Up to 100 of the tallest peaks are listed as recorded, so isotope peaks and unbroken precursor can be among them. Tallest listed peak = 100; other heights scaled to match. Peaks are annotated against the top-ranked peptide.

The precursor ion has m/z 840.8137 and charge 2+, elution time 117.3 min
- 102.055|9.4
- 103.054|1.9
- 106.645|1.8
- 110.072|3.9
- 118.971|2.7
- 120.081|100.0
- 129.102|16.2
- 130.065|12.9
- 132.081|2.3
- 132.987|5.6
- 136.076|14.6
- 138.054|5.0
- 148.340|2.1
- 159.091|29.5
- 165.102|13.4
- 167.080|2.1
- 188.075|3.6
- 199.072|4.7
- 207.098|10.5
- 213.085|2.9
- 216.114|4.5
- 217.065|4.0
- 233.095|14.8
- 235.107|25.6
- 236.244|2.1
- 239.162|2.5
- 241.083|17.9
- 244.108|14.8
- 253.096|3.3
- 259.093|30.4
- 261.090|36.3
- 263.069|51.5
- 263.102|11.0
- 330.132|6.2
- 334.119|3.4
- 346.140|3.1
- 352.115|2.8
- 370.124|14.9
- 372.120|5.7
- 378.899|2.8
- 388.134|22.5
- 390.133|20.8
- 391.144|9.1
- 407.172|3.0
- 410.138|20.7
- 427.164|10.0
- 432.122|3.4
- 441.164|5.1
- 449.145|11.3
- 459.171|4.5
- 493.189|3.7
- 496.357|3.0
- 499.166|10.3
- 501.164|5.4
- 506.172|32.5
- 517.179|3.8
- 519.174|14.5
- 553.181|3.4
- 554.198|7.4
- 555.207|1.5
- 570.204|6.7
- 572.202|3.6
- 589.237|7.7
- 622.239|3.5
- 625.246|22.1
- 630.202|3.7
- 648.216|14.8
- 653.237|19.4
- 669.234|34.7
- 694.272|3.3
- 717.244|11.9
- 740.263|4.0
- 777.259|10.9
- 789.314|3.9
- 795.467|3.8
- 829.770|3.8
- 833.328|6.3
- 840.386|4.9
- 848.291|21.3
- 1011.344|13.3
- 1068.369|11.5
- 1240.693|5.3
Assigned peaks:
  120.081 imm. F
  261.090 b2
  506.172 internal GWM(ox)D
  159.091 imm. W
  388.134 internal EEE
  848.291 b7
  390.133 b3
  370.124 internal EEE-H2O
  648.216 b5
  233.095 a2
  136.076 imm. Y
  519.174 b4
  165.102 y1
  1068.369 b9
  449.145 internal WM(ox)D
  777.259 b6
  427.164 y3
  102.055 imm. E
  391.144 internal GWM(ox)
  833.328 y6
  372.120 b3-H2O
  501.164 b4-H2O
  459.171 internal EEEA
  517.179 internal EEEE
  630.202 b5-H2O
  493.189 internal EEAY
  407.172 internal YGW
Candidate: MEEEEEAYGWM(ox)DF-(amid), 0.99
Calculated monoisotopic mass: 1679.6120 Da
Precursor mass error: +0.5 ppm
Matched intensity: 49%
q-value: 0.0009
Taxon: Mus musculus

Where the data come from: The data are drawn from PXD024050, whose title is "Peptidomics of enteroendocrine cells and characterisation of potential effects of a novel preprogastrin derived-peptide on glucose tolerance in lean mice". Sample organism: Mus musculus. Enzyme: none (no digestion step). The data come from Q Exactive.